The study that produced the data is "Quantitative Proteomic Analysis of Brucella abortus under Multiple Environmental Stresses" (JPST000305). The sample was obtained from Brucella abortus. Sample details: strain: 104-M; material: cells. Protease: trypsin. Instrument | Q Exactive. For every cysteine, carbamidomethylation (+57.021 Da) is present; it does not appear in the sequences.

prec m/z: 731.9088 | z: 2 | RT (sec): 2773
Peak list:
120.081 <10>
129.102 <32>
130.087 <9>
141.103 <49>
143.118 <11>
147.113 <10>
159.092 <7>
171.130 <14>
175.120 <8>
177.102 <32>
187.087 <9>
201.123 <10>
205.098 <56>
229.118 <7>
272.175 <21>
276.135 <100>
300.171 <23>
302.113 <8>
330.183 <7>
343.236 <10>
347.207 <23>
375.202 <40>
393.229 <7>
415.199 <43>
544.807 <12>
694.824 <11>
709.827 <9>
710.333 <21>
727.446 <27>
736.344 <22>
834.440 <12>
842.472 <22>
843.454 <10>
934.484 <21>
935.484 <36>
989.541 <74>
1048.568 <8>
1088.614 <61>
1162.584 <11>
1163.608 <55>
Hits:
1. GFAVVFDAQGKPVK (high, 99%)
Modifications: none; Chemical formula: C69H107N17O18; Precursor mass error: +3.4 ppm; Bonds covered: 8 of 13; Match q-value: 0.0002; Protein match: Exodeoxyribonuclease 7 large subunit (xseA, Q578P4)
Identified fragments:
- Imm-F, 120.081
- y1-18, 129.102
- y1-17, 130.087
- y1, 147.113
- a2, 177.102
- b2-18, 187.087
- b2, 205.098
- b3, 276.135
- y3, 343.236
- a4, 347.207
- b4, 375.202
- y10^2+, 544.807
- y7, 727.446
- y8, 842.472
- y9, 989.541
- y10, 1088.614